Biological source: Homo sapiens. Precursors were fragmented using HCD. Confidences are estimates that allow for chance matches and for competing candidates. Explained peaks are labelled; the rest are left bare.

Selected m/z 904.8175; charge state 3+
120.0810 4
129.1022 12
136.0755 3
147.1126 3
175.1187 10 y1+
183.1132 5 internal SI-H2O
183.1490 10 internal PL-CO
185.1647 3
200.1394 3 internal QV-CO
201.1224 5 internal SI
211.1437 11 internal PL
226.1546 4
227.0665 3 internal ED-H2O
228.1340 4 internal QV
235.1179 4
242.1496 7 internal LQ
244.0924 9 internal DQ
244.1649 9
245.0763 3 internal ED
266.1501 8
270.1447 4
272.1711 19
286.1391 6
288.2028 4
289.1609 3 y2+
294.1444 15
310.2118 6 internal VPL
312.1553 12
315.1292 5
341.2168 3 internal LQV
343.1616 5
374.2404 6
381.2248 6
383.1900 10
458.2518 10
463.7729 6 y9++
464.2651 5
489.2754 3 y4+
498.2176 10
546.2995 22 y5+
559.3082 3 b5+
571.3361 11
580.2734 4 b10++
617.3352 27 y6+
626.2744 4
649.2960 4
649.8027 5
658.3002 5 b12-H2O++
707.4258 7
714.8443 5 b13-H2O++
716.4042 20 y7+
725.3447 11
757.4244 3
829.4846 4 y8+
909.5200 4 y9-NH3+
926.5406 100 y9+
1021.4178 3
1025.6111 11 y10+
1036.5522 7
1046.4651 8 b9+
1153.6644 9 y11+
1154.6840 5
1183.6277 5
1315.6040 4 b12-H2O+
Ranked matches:
1. KTSIEDQDELSSLLQVPLVAGTVNR - very high, 99%
Mods: none
Precursor mass error: -1.3 ppm
Share of listed intensity explained: 58%
Bonds covered: 13 of 24
Source protein: Eukaryotic translation initiation factor 6 (EIF6, P56537)
Organism: Homo sapiens
Neutral mass: 2711.431 Da
Stretches of unproven order: K1-E5, D6-E9, S11-L14, T22-V23